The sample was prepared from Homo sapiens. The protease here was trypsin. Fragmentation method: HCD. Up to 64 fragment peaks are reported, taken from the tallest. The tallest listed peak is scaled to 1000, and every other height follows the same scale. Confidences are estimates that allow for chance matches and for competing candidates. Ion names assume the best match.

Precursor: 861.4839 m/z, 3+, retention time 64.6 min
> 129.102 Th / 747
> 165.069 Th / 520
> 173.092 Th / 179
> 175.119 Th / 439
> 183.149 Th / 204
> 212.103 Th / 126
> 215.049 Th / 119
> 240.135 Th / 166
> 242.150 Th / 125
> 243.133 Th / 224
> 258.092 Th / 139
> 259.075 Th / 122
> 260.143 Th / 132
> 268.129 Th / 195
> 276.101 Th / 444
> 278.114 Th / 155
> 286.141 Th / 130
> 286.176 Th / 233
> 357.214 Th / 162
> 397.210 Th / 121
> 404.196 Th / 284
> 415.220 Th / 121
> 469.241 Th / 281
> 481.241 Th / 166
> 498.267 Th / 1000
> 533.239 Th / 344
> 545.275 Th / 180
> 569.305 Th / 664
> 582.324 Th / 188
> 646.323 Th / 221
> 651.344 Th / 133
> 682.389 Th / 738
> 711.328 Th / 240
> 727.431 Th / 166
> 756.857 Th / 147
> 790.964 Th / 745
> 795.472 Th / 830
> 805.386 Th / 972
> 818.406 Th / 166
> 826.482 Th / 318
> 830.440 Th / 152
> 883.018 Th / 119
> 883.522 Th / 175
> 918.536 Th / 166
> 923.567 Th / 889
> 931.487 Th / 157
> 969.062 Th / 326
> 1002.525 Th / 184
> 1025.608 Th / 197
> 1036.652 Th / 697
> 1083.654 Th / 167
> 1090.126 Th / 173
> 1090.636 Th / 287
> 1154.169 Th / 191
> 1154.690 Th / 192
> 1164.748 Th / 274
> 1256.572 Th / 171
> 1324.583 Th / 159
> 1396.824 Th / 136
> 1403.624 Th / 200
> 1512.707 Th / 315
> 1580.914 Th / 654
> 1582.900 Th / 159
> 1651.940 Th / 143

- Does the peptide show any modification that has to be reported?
  Yes. The peptide carries the following: oxidation on M1.

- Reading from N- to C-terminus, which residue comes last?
  Arginine, written R.

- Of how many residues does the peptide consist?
  23 amino acid residues.

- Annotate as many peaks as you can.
  175.12 (y1) | 498.27 (y4) | 569.31 (y5) | 682.39 (y6) | 795.47 (y7) | 923.57 (y8) | 1036.65 (y9) | 1164.75 (y10) | 1396.82 (y12) | 1580.91 (y14) | 790.96 (y14++) | 1651.94 (y15) | 826.48 (y15++) | 883.02 (y16++) | 918.54 (y17++) | 969.06 (y18++) | 1025.61 (y19++) | 1090.13 (y20++) | 1154.17 (y21++) | 276.10 (b2) | 404.20 (b3) | 533.24 (b4) | 646.32 (b5) | 818.41 (b7) | 931.49 (b8) | 1002.53 (b9) | 830.44 (b15++) | 481.24 (y4-NH3) | 212.10 (b2-CH4SO) | 258.09 (b2-H2O) | 259.08 (b2-NH3) | 469.24 (b4-CH4SO) | 582.32 (b5-CH4SO) | 173.09 (internal-TA) | 243.13 (internal-EI) | 260.14 (internal-MK) | 268.13 (internal-PST-H2O) | 286.14 (internal-PST) | 286.18 (internal-ITA) | 357.21 (internal-TALA) | 415.22 (internal-EITA) | 545.28 (internal-PSTMK) | 883.52 (y16++ M+1) | 1090.64 (y20++ M+1)

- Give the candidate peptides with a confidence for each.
    M[Oxidation]QKEITALAPSTMKIKIIAPPER | firm

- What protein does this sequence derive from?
  Actin, cytoplasmic 2 (ACTG1, P63261), residues 313 to 335 (shared; other genes: 5).

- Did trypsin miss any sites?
  missed=3; after K3, K14 and K16.

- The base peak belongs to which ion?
  m/z 498.267 = y4; the last 4 residues (PPER), charge 1+.

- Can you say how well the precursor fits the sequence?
  Expected m/z 861.4851; deviation -1.4 ppm.